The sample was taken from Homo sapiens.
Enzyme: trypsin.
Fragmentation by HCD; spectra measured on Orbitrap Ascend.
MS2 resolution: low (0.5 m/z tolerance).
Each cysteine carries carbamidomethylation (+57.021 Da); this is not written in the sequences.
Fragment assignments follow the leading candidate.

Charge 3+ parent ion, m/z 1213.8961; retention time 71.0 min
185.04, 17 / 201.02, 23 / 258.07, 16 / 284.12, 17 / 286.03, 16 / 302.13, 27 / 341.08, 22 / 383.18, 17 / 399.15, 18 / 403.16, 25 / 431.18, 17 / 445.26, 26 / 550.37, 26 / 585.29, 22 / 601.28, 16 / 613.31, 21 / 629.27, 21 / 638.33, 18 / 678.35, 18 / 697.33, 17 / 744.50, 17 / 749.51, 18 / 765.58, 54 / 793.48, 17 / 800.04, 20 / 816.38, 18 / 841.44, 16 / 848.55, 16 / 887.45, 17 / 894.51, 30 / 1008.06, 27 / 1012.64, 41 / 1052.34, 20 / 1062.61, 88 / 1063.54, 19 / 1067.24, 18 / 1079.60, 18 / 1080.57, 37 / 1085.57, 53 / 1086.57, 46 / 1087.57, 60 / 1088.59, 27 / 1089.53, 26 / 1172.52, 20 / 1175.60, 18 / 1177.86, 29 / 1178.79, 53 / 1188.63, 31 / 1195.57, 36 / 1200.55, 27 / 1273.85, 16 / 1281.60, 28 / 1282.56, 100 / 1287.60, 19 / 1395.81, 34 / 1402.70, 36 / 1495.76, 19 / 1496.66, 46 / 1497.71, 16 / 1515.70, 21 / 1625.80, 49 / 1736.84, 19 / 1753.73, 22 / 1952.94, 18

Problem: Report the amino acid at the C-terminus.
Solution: K, that is, lysine.

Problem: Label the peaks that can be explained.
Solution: {"y2": 302.13, "y3": 403.16, "y4": 550.37, "y5": 678.35, "y6": 765.58, "y6^2": 383.18, "y7": 894.51, "y8": 1080.57, "y9": 1195.57, "y10": 1282.56, "y11": 1395.81, "y12": 1496.66, "y13": 1625.80, "y14": 1753.73, "y16": 1952.94, "y17^2": 1012.64, "b2": 201.02, "b9": 1087.57, "b10": 1200.55, "b10^2": 601.28, "b11": 1287.60, "b12": 1402.70, "b13": 1515.70, "b18^2": 1008.06, "y14-NH3": 1736.84, "b9 M+1": 1088.59}

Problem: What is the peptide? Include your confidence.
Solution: EALK(+8.01)DEYDDLSDLTAAQQETLSDWESQFTFK(+8.01)
P(correct): 99%

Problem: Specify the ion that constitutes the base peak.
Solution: The peak at m/z 1282.56 is the ion y10, which here means the last 10 residues (SDWESQFTFK), charge 1+.